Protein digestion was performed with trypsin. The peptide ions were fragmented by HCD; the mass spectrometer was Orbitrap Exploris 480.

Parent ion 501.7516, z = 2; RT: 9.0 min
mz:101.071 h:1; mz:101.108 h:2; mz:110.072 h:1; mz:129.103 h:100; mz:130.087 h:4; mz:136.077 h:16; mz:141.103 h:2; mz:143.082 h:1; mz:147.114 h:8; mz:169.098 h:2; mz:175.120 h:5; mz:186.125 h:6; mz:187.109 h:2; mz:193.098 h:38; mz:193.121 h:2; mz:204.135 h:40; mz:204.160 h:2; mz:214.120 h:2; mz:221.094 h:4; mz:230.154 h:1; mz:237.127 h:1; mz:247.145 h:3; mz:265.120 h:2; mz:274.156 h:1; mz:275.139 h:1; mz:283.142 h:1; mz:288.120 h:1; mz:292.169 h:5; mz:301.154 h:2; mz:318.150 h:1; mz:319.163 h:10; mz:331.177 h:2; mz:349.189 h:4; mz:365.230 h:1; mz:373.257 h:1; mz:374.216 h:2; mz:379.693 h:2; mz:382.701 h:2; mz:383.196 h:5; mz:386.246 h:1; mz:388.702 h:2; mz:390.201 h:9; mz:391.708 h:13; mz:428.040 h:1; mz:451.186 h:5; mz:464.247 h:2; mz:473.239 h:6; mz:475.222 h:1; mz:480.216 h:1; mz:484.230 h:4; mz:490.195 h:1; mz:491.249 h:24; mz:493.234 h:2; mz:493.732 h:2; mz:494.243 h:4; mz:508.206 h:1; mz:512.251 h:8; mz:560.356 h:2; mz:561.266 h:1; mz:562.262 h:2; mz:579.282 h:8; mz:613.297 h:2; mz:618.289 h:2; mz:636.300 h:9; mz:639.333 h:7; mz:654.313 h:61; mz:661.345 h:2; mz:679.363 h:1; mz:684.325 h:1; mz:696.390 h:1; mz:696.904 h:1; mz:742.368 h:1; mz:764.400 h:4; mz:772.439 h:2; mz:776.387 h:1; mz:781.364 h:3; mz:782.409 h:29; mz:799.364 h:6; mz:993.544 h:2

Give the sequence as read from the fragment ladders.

The precursor m/z of 501.7516 at charge 2+ translates to a neutral mass of 1001.489 Da.

Series: y; read from: C-terminus; start: water plus a proton (19.018):
y1 147.114: +128.096 = K
y2 204.135: +57.021 = G
y3 319.163: +115.028 = D
y4 390.201: +71.038 = A
y5 491.249: +101.048 = T
y6 654.313: +163.064 = Y
y7 782.409: +128.096 = K
Delta mass, final y ion to intact peptide (MH+): 220.09 = a gap, perhaps G + Y

b series (read from the N-terminus; start 1.007, a proton):
b2 221.094: +220.087 = a gap, perhaps G + Y
b3 349.189: +128.095 = K
b4 512.251: +163.062 = Y
b5 613.297: +101.046 = T
b? 799.364: +186.067 = a gap, perhaps W, or A + D, or E + G
Gap between the last b ion and the whole peptide (MH+, less water): 185.12 = a gap, perhaps G + K

These singly charged ions give only part of the sequence: [gap 220.087]KYTADGK.

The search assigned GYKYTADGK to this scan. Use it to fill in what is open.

220.087 = GY (calculated 220.085)
Peptide mass: 1001.482 Da (calculated).

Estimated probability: 0.99
Peak identities:
y1-H2O 129.103
y6 654.313
y2 204.135
a2 193.098
y7 782.409
y5 491.249
imm Y 136.077
y7^2 391.708
y3 319.163
y6-H2O 636.300
y4 390.201
y1 147.114
b4 512.251
y2-H2O 186.125
b7 799.364
y8^2 473.239
internal YK 292.169
internal YTAD 451.186
y7-NH3^2 383.196
y7-H2O 764.400
b2 221.094
b3 349.189
y1-NH3 130.087
b4-H2O 494.243
precursor-NH3^2 M+1 493.732
precursor-NH3^2 493.234
b3-H2O 331.177
internal YT 265.120
b5 613.297
imm K 101.108
y2-NH3 187.109
y3-H2O 301.154
y7-H2O^2 382.701
internal YT-CO 237.127
internal TAD 288.120